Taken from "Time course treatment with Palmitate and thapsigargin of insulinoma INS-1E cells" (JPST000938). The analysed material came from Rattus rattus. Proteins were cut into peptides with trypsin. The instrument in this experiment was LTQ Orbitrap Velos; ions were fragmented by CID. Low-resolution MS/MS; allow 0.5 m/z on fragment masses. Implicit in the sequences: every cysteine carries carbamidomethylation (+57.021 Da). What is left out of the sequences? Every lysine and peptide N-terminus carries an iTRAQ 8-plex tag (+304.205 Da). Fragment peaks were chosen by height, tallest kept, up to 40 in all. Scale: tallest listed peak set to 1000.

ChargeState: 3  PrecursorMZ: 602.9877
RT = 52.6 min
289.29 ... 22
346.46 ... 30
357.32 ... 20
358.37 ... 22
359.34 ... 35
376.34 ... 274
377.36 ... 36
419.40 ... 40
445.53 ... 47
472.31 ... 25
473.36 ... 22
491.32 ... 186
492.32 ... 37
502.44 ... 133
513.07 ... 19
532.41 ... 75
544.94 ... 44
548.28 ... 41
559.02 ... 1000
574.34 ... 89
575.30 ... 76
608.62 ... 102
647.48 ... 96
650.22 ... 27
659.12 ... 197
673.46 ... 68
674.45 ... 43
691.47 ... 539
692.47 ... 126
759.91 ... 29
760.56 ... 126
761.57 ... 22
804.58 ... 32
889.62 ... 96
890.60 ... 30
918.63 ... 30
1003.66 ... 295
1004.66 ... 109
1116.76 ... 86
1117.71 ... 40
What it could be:
* NLDLENLVTDSNR, probability 99%
Modified residues: only the fixed ones
Calculated monoisotopic mass: 1805.9426 Da
Precursor mass error: -0.7 ppm
Share of listed intensity explained: 91%
Bond coverage: 11 of 12
Protein: Coatomer subunit gamma-1 (Copg1, Q4AEF8)
Position in protein: 326-338
Measured neutral mass: 1805.941 Da
Order not fixed by the main ion series: N12-R13
Assigned peaks: y2 289.29; y6 2+ 346.46; y3-H2O 358.37; y3-NH3 359.34; y3 376.34; y3 isotope 377.36; b1 419.40; y4 491.32; y4 isotope 492.32; b6 2+ 502.44; b2 532.41; b7 2+ 559.02; y5-H2O 574.34; b8 2+ 608.62; b3 647.48; b9 2+ 659.12; y6-H2O 673.46; y6 691.47; y6 isotope 692.47; b4 760.56; b4 isotope 761.57; y7 804.58; b5 889.62; b5 isotope 890.60; y8 918.63; b6 1003.66; b6 isotope 1004.66; b7 1116.76; b7 isotope 1117.71